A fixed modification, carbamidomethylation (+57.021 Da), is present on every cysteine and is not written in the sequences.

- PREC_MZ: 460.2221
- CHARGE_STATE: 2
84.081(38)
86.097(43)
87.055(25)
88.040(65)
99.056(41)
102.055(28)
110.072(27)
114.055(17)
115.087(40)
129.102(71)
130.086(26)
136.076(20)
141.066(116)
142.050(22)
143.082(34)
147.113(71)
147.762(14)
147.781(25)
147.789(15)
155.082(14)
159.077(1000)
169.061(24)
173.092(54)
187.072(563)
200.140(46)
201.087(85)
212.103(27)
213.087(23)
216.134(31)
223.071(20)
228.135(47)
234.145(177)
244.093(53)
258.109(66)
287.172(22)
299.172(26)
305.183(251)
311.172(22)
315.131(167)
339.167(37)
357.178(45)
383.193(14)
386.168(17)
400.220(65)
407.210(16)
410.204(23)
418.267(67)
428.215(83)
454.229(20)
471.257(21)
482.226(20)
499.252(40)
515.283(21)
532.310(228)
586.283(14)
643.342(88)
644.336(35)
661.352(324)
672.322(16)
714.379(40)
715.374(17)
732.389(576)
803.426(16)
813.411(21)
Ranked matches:
- DAAENIASK at M+1 [0.90]
Elemental formula: C37H63N11O16 | Calculated mass: 917.4454 Da | Matched intensity: 87% | Precursor neutral mass: 918.430 Da (M+1 peak)
Assignments: 159.077 is a2, 732.389 is y7, 187.072 is b2, 661.352 is y6, 305.183 is y3, 532.310 is y5, 234.145 is y2, 315.131 is internal AEN, 643.342 is y6-H2O, 201.087 is internal AE, 428.215 is internal AENI, 147.113 is y1, 129.102 is y1-H2O, 418.267 is y4, 258.109 is b3, 88.040 is a1, 173.092 is internal AE-CO, 244.093 is internal EN, 228.135 is internal NI, 200.140 is internal NI-CO, 357.178 is internal ENI, 86.097 is immonium L/I, 115.087 is internal AA-CO, 714.379 is y7-H2O, 84.081 is immonium K-NH3, 339.167 is internal ENI-H2O, 644.336 is y6-H2O M+1, 143.082 is internal AA, 216.134 is y2-H2O, 102.055 is immonium E, 130.086 is y1-NH3, 299.172 is internal NIA, 87.055 is immonium N, 169.061 is b2-H2O, 287.172 is y3-H2O, 515.283 is y5-NH3, 386.168 is internal AAEN, 715.374 is y7-H2O M+1, 803.426 is y8

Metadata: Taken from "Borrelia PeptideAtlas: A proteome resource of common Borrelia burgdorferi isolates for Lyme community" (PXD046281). The sample was obtained from Borreliella burgdorferi. Experimental condition: run type: fraction series; strain: B31-5A4; extract: total proteome, high pH reversed-phase fractionation; fraction: fraction 3.